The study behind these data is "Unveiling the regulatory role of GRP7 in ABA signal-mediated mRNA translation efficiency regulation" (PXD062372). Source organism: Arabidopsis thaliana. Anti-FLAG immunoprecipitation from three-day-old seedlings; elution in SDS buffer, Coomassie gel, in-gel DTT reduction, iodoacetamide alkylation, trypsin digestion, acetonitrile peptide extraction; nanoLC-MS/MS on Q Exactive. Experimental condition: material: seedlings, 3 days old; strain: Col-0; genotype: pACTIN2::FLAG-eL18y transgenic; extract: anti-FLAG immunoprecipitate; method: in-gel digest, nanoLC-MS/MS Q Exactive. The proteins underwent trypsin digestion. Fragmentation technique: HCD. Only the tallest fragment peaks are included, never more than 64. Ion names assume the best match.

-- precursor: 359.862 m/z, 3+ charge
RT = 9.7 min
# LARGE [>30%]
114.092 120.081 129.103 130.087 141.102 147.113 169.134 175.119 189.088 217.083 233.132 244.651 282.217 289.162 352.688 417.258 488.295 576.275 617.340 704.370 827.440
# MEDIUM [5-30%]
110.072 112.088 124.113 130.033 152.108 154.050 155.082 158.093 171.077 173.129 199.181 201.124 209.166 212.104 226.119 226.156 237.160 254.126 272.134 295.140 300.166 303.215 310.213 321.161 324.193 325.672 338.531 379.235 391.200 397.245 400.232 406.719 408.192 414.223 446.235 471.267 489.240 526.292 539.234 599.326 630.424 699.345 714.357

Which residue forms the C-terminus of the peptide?
It is lysine (K).

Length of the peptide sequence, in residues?
A total of 9 residues.

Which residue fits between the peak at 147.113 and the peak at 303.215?
They sit 156.102 apart, and that matches arginine (R) (residue mass 156.101).

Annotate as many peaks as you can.
immonium R-NH3 112.09
y1-H2O 129.10
y1-NH3 130.09
y1 147.11
a2 233.13
y4 2+ 244.65
y5-H2O 2+ 300.17
y2 303.22
b3-CH4SO 310.21
precursor-CH4SO 3+ 338.53
y6 2+ 352.69
b4-CH4SO 397.25
y3-NH3 400.23
y3 417.26
y4-NH3 471.27
y4 488.30
b5-CH4SO 526.29
y5-H2O 599.33
y5 617.34
y6 704.37

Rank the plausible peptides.
1. M(ox)IISEANRK (confidence 0.99)

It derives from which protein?
Small ribosomal subunit protein eS10x (RPS10C, Q9LTF2), residues 1 to 9; number of other genes with the same peptide: 2.

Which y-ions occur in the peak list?
y1, y2, y3, y4, y5 and y6.